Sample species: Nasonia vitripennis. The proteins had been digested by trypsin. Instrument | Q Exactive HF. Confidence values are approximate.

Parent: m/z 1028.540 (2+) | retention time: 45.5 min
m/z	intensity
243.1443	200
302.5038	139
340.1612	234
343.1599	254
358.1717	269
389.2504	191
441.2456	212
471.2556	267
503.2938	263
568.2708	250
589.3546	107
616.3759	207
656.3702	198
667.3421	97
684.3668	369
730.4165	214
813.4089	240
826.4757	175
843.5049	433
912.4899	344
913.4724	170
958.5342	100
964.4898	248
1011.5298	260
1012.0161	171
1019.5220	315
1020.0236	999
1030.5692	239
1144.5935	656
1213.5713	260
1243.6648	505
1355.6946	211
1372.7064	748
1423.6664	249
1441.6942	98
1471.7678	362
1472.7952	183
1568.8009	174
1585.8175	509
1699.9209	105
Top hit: KNDINVEVDADLNLNNKK
ID confidence: high
Mods: none
Monoisotopic mass: 2055.0596 Da
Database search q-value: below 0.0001
Source protein: Apolipophorins (100120378, A0A7M7G5E8)
Organism: Nasonia vitripennis
Residues whose order the peaks leave open: D9-A10, N16-K18
What each peak is: 243.1443 (b2), 340.1612 (b3-H2O), 343.1599 (int NDI), 358.1717 (b3), 389.2504 (y3), 471.2556 (b4), 503.2938 (y4), 568.2708 (b5-NH3), 616.3759 (y5), 656.3702 (a6), 667.3421 (b6-NH3), 684.3668 (b6), 730.4165 (y6), 813.4089 (b7), 826.4757 (y7-NH3), 843.5049 (y7), 958.5342 (y8), 964.4898 (y17^2+), 1019.5220 (precursor-H2O^2+), 1020.0236 (precursor-NH3^2+), 1144.5935 (y10), 1213.5713 (b11), 1243.6648 (y11), 1372.7064 (y12), 1423.6664 (b13-NH3), 1471.7678 (y13), 1568.8009 (y14-NH3), 1585.8175 (y14)